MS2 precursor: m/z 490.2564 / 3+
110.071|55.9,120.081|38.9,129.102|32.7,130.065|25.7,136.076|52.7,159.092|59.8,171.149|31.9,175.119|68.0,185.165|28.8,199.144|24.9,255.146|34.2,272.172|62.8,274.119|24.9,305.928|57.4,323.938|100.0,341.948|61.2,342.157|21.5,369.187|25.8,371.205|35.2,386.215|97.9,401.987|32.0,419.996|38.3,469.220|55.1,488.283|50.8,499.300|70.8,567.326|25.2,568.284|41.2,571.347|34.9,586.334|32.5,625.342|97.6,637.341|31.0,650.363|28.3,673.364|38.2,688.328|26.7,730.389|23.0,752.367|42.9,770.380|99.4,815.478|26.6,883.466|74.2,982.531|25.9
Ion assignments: 175.119 -> y1+, 272.172 -> y2+, 386.215 -> y3+, 499.300 -> y4+, 586.334 -> y5+, 673.364 -> y6+, 770.380 -> y7+, 883.466 -> y8+, 982.531 -> y9+, 255.146 -> y2-NH3+, 369.187 -> y3-NH3+, 752.367 -> y7-H2O+, 625.342 -> y11-H2O++, 469.220 -> b5-H2O+, 568.284 -> b6-H2O+, 171.149 -> internal VV-CO, 199.144 -> internal VV, 274.119 -> internal SW, 159.092 -> immonium W
Suggested sequence: GGSWVVID(-18.01)SSINPR (85%)
Calculated mass: 1467.7470 Da | Matched intensity: 55% | Taxon: Homo sapiens | Observed mass: 1467.747 Da | Stretches of unproven order: G1-V5

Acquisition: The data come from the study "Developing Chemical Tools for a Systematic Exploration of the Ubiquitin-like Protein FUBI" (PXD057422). Sample organism: Homo sapiens. Proteolysis was carried out with trypsin. For these measurements the instrument was Orbitrap Exploris 480. Processing: isotope clusters collapsed and converted to charge 1; other peaks left as measured.